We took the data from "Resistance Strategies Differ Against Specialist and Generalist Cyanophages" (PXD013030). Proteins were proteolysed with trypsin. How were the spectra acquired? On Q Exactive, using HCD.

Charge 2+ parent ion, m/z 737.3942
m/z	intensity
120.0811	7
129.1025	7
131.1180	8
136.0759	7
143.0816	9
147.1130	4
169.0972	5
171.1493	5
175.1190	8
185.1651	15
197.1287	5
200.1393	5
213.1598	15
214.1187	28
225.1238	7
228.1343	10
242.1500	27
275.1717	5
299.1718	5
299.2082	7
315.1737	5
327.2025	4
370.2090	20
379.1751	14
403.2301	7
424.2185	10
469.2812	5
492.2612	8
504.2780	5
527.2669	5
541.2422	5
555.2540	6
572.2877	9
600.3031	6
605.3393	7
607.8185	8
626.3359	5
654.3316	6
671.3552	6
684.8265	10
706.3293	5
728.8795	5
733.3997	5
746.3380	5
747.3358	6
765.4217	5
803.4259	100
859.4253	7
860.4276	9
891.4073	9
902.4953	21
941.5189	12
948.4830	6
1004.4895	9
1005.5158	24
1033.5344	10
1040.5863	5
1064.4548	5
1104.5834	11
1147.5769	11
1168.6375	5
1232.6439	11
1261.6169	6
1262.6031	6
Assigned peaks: {"y1": 175.1190, "y3": 379.1751, "y4": 492.2612, "y5": 605.3393, "y6": 733.3997, "y8": 948.4830, "y9": 1005.5158, "y10": 1104.5834, "y11": 1232.6439, "b2": 242.1500, "b3": 370.2090, "b4": 469.2812, "y9-CH4SO": 941.5189, "y10-CH4SO": 1040.5863, "y11-CH4SO": 1168.6375, "y11-H2O^2": 607.8185, "b2-NH3": 225.1238, "precursor-NH3^2": 728.8795}
Best candidate: LQQVGSQQLLGM[Oxidation]R
Estimated probability: 99%
Modified residues: oxidation on M12
Precursor error: -2.1 ppm
Cleavages seen: 9 of 12
Residues whose order the peaks leave open: L1-Q2, S6-Q7, G11-M12